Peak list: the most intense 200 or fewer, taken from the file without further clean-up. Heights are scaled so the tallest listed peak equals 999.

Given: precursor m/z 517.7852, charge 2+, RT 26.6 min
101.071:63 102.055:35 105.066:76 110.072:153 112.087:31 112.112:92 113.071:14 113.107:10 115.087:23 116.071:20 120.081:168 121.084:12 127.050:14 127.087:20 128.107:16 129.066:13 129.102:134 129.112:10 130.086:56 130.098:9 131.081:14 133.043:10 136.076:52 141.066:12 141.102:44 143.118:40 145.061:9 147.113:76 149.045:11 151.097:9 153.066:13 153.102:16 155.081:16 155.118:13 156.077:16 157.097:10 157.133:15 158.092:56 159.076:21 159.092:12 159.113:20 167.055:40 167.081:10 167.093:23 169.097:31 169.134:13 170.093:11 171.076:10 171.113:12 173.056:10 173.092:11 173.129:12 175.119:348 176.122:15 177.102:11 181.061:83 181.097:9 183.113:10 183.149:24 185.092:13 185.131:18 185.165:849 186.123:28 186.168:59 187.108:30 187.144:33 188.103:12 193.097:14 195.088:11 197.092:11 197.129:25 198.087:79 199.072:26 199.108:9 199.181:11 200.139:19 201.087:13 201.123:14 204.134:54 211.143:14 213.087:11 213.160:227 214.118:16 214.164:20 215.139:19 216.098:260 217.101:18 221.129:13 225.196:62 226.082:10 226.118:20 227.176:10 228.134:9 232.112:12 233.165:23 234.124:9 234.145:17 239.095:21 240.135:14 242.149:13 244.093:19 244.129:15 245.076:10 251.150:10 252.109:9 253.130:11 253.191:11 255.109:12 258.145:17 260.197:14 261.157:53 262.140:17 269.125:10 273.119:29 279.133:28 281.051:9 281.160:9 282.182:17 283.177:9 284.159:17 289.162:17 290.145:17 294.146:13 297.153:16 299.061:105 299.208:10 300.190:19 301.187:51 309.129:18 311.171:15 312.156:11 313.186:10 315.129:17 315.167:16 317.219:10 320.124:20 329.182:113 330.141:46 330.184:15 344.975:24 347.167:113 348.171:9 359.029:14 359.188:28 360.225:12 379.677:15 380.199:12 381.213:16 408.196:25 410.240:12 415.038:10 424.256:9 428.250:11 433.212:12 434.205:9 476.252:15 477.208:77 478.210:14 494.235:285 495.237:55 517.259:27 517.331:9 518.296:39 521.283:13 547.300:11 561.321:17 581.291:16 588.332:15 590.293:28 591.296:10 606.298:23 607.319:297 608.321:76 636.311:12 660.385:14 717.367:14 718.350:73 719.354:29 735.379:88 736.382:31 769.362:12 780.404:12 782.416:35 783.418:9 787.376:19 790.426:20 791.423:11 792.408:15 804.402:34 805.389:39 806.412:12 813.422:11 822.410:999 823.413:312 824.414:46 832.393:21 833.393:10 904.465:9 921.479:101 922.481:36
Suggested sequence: LVSQLFGDR (0.99)
PTMs: none
Chemical formula: C46H75N13O14
Share of listed intensity explained: 65%
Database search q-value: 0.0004
Assigned peaks:
mz,ion
101.071,imm Q
112.087,imm R-NH3
120.081,imm F
121.084,imm F 13C
129.112,imm R
145.061,int GD-CO
158.092,y1-NH3
159.113,int VS-CO
169.097,int VS-H2O
173.056,int GD
175.119,y1
176.122,y1 13C
185.165,a2
186.168,a2 13C
187.108,int VS
188.103,int SQ-CO
198.087,int SQ-H2O
213.160,b2
214.164,b2 13C
216.098,int SQ
217.101,int SQ 13C
233.165,int LF-CO
242.149,int QL
261.157,int LF
273.119,y2-NH3
282.182,b3-H2O
290.145,y2
297.153,int VSQ-H2O
300.190,b3
311.171,int SQL-H2O
315.167,int VSQ
320.124,int FGD
329.182,int SQL
330.141,y3-NH3
330.184,int SQL 13C
347.167,y3
348.171,y3 13C
359.188,y6-H2O++
410.240,b4-H2O
428.250,b4
476.252,int SQLF
477.208,y4-NH3
478.210,y4-NH3 13C
494.235,y4
495.237,y4 13C
590.293,y5-NH3
591.296,y5-NH3 13C
607.319,y5
608.321,y5 13C
717.367,y6-H2O
718.350,y6-NH3
719.354,y6-NH3 13C
735.379,y6
736.382,y6 13C
804.402,y7-H2O
805.389,y7-NH3
822.410,y7
823.413,y7 13C
824.414,y7 13C2
921.479,y8
922.481,y8 13C

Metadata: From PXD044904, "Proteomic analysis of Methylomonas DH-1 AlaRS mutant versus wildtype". In terms of species, the sample is from Methylomonas sp. The sample: strain: DH-1; material: cells; medium: nitrate mineral salts medium with 20% methane. The proteins underwent trypsin digestion. Acquisition: HCD on Q Exactive Plus.